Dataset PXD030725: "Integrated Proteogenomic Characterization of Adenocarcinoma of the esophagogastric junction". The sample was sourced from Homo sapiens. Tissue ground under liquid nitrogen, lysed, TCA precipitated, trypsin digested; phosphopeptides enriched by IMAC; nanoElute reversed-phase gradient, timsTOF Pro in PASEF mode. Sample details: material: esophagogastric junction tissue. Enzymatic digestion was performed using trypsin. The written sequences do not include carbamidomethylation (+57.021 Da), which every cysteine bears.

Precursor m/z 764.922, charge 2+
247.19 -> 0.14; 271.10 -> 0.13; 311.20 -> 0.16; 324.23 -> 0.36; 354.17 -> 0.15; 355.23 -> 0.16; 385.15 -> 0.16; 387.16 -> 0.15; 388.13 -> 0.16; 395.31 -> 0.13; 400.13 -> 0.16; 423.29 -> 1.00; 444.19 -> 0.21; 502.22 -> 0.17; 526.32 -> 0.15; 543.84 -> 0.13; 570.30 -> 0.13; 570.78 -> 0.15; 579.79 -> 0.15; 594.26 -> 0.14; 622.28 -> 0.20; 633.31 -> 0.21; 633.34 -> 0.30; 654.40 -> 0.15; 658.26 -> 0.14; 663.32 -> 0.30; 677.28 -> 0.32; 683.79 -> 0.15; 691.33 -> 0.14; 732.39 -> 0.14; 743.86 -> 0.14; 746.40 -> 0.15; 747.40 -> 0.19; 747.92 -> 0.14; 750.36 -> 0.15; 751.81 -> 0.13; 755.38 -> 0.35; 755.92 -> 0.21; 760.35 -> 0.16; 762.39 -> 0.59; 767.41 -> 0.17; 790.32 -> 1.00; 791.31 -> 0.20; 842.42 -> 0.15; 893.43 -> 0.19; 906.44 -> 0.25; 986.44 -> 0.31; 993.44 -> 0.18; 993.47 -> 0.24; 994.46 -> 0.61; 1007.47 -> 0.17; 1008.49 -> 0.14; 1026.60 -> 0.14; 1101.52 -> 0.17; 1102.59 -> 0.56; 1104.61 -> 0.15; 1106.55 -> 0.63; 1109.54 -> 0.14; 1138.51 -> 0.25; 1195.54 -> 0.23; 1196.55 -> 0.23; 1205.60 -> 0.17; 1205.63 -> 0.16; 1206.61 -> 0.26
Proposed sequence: PLLVLSCISQGDVK, 80%; or something unlisted, 20%
Annotation:
746.40  y7
906.44  y8
993.47  y9
1106.55  y10
1205.63  y11
324.23  b3
423.29  b4
755.92  p-H2O 2+